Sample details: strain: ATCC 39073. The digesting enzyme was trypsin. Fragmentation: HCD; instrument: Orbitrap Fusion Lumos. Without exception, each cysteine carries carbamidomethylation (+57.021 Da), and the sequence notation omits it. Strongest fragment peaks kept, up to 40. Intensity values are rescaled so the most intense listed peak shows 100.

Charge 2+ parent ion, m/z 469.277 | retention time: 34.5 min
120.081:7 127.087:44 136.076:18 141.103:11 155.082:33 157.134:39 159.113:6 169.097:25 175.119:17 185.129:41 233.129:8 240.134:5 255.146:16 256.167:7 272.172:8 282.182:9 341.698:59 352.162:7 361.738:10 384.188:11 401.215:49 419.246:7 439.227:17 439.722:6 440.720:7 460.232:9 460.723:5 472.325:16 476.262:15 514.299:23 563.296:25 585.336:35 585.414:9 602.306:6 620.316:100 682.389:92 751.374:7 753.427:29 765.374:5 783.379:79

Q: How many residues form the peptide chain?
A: Residues: 9.

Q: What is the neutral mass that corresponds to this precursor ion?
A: Mass (neutral) 936.539 Da, computed as (m/z − 1.00728) × 2.

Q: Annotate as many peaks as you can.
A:
175.119 y1
401.215 y3
514.299 y4
585.336 y5
682.389 y6
341.698 y6^2
753.427 y7
185.129 b2
256.167 b3
384.188 y3-NH3
157.134 a2
141.103 internal AP-CO
169.097 internal AP
240.134 internal APA
282.182 internal LAP

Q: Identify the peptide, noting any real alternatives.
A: ALAPAIPER, secure, 99%
Likely co-fragmented peptide: GPYGSGFPR, 2+, precursor 469.23. Ions: b2 155.082, y2 272.172, y4 476.262, y5 563.296, y6 620.316, y7 783.379